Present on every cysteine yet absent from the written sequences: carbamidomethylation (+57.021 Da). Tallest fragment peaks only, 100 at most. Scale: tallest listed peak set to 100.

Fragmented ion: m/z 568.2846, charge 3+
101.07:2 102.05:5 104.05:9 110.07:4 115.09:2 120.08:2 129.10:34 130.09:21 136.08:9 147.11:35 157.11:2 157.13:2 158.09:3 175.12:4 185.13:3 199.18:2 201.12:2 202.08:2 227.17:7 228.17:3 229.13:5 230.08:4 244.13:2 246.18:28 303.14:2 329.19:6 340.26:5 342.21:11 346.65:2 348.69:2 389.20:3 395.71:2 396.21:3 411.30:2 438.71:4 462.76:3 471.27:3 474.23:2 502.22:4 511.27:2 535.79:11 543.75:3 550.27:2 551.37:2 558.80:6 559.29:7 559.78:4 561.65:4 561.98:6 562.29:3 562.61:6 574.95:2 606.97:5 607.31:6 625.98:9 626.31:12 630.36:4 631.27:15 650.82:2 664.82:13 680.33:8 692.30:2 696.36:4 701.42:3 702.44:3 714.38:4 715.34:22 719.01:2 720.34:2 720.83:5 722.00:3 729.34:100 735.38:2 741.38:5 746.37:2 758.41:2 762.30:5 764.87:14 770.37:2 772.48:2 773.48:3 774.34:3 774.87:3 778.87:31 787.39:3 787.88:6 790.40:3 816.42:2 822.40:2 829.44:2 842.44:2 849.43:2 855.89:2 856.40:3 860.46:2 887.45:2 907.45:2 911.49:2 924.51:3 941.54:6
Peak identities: 147.11 (y(1) +K) | 246.18 (y(2) +V) | 941.54 (y(8)) | 471.27 (y(8)++) | 502.22 (b(4)) | 631.27 (b(5) +E) | 543.75 (b(9)++) | 664.82 (b(11)++ +IE) | 729.34 (b(12)++ +E) | 778.87 (b(13)++ +V) | 129.10 (y(1)-H2O) | 130.09 (y(1)-NH3) | 228.17 (y(2)-H2O) | 924.51 (y(8)-NH3) | 462.76 (y(8)-NH3++) | 764.87 (y(13)-H2O++) | 720.83 (b(12)-NH3++) | 474.23 (a(4)) | 562.61 (precursor-NH3+++) | 696.36 (PARIEE internal) | 102.05 (imm(E)) | 104.05 (imm(M))
Hits:
- RSEEEMPARIEEVK - 75%
- RSEEEMPARLEEVK - 20%

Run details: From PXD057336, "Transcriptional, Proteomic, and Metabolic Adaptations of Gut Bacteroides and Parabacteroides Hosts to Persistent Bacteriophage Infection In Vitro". Proteins were proteolysed with trypsin. Recorded with HCD fragmentation (instrument: Orbitrap Exploris 480).